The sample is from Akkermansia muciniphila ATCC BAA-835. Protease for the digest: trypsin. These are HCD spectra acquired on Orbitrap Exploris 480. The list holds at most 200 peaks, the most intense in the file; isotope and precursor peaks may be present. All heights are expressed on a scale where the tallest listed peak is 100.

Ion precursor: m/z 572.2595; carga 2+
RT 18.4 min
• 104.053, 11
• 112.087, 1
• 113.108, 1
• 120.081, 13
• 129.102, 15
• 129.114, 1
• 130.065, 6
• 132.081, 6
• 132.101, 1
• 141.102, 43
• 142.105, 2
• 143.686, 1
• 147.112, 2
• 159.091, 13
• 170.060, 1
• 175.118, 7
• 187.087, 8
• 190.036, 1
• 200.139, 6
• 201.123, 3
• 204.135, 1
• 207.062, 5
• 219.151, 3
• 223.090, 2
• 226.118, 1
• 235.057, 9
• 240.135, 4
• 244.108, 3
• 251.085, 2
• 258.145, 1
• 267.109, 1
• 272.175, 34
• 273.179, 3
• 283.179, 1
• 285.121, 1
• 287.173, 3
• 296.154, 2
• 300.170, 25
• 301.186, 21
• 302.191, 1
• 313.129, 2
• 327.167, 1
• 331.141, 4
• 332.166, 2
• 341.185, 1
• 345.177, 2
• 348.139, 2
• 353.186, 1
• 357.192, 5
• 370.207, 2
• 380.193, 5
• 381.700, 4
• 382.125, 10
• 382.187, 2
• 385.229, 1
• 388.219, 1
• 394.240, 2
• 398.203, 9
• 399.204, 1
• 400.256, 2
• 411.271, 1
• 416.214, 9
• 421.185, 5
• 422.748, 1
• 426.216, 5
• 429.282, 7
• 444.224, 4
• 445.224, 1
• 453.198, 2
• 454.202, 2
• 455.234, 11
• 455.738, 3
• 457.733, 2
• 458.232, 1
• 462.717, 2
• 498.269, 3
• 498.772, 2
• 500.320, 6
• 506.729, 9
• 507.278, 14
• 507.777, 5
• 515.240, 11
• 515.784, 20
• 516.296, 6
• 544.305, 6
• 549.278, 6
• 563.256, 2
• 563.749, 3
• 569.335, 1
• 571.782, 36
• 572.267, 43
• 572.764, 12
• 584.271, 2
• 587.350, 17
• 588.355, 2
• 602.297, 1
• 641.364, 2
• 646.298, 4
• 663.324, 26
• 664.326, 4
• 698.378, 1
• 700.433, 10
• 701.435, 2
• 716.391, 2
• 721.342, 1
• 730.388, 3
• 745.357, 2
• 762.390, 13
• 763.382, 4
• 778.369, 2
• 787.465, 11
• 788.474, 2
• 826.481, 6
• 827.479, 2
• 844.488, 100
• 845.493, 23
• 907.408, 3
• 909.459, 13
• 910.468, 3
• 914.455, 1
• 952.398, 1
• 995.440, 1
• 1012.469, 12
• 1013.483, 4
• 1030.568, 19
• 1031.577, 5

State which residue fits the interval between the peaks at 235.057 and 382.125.
It works out to 147.068, which fits phenylalanine (F) (residue mass 147.068).

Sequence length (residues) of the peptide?
The peptide has 9 residues.

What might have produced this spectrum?
MCFVNKMDR, firm

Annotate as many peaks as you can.
m/z 104.053: imm(M)
m/z 112.087: imm(R-NH3)
m/z 120.081: imm(F)
m/z 129.114: imm(R)
m/z 175.118: y1
m/z 207.062: a2
m/z 235.057: b2
m/z 332.166: y5²⁺
m/z 381.700: y6²⁺
m/z 382.125: b3
m/z 421.185: y3
m/z 455.234: y7²⁺
m/z 455.738: y7²⁺ 13C
m/z 549.278: y4
m/z 563.256: parent-H2O²⁺
m/z 563.749: parent-NH3²⁺
m/z 646.298: y5-NH3
m/z 663.324: y5
m/z 664.326: y5 13C
m/z 745.357: y6-NH3
m/z 762.390: y6
m/z 909.459: y7
m/z 910.468: y7 13C
m/z 995.440: y8-NH3
m/z 1012.469: y8
Likely also present: IWGSLSAKPGK (2+), giving y1 147.112, y2 204.135, b2 300.170, y3 301.186, b3 357.192, y4 429.282, b4 444.224, y5 500.320, y6 587.350, y7 700.433, y8 787.465, y9 844.488, y10 1030.568